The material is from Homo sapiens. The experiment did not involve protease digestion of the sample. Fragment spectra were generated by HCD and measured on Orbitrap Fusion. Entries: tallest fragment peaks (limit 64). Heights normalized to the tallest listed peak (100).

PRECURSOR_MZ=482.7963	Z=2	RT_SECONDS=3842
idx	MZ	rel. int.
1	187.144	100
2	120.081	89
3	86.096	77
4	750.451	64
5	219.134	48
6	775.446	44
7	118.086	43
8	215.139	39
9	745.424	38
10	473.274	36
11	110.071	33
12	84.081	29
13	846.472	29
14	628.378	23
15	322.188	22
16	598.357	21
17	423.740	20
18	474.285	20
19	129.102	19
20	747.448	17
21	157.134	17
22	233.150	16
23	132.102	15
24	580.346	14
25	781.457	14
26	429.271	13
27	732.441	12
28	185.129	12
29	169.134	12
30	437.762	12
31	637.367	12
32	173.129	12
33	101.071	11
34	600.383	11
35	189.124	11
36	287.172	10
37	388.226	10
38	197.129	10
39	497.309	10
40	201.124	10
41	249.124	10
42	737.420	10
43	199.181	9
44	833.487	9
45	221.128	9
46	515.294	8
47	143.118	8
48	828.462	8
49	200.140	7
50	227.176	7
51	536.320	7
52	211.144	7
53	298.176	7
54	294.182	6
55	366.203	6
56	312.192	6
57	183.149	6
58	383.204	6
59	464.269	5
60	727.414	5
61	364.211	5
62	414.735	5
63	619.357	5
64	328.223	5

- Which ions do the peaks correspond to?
  immonium L/I 86.10 | immonium H 110.07 | y1 132.10 | a2 187.14 | b2-H2O 197.13 | b2 215.14 | y2 233.15 | internal PVT 298.18 | internal LAH 322.19 | b3 328.22 | y4 429.27 | p-NH3^2+ 474.29 | b5 536.32 | y6-H2O 619.36 | y6 637.37 | b7 732.44 | y7 750.45 | b8 833.49

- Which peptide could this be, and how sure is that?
  TLLAHPVTL, 99%
Further peaks fit a co-eluting peptide: KASPLTFTV [z=2] - y1 118.09 | b2 200.14 | y2 219.13 | b3 287.17 | y3 366.20 | b5 497.31 | b6 598.36 | b7 745.42 | b8 846.47